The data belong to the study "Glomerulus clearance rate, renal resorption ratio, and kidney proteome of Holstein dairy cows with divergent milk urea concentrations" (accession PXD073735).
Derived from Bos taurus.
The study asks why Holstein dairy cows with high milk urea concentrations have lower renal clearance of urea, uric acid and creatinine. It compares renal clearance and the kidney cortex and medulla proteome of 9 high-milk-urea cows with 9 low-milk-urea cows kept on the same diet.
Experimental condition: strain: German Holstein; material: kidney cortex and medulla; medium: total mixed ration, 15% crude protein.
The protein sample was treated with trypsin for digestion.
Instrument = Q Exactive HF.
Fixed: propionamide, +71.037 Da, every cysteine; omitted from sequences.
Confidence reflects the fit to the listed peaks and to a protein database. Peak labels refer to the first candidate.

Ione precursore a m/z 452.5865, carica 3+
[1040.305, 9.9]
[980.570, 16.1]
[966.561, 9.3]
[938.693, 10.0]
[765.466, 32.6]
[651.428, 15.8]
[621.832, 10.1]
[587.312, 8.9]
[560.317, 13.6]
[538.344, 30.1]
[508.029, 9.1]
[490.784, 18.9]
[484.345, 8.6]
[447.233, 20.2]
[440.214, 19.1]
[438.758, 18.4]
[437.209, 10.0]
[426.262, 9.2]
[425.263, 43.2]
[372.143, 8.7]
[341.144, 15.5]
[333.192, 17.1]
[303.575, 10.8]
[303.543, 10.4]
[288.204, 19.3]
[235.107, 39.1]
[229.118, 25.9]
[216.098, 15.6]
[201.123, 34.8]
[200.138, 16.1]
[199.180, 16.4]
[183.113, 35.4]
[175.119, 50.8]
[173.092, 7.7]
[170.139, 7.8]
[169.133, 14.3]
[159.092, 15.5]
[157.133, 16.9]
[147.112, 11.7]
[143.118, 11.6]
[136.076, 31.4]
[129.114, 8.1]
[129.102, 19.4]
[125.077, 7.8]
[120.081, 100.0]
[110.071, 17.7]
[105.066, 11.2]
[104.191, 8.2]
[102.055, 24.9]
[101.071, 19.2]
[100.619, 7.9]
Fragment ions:
y1	175.119
y2	288.204
y3	425.263
y4	538.344
y5	651.428
y6	765.466
y8	980.570
y8^2	490.784
y10^2	621.832
b2	229.118
y7-NH3^2	438.758
a2	201.123
internal SQ	216.098
internal FS	235.107
imm. Q	101.071
imm. H	110.071
imm. F	120.081
imm. R	129.114
Top hit: LDFSQNLLHIR - 99%
Modified residues: none
Formula: C61H98N18O17
Monoisotopic mass: 1354.7357 Da
Species: Bos taurus